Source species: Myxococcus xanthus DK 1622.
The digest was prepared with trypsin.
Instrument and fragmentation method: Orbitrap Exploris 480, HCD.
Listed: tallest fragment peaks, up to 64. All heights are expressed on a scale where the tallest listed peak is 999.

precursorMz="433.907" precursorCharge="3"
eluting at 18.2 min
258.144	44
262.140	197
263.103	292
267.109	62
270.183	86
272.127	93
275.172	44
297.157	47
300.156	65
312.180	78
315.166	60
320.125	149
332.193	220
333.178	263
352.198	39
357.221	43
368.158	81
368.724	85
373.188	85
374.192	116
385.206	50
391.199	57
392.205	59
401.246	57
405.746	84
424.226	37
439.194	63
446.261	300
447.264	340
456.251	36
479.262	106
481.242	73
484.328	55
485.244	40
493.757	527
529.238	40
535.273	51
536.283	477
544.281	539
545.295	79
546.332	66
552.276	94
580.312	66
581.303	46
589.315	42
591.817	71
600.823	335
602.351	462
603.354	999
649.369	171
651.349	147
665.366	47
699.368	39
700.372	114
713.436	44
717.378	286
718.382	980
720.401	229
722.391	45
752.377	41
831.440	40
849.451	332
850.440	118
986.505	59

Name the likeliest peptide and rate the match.
VLTHEALGFGQK
Estimated probability: 99%

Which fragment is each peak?
258.144 (y2-NH3), 275.172 (y2), 315.166 (y3-NH3), 332.193 (y3), 352.198 (int. LTH), 368.158 (int. THE), 439.194 (int. THEA), 479.262 (y4), 481.242 (int. LTHE), 485.244 (y9-NH3^2+), 493.757 (y9^2+), 535.273 (y10-H2O^2+), 536.283 (y5), 544.281 (y10^2+), 580.312 (b5), 591.817 (y11-H2O^2+), 600.823 (y11^2+), 649.369 (y6), 651.349 (b6), 720.401 (y7), 831.440 (y8-H2O), 849.451 (y8), 986.505 (y9)

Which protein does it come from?
Uncharacterized protein (MXAN_6198, Q1CZ44), residues 345 to 356.

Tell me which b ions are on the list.
b5 and b6.

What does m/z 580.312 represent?
The peak at m/z 580.312 belongs to b5, i.e. the first 5 residues (VLTHE), charge 1+.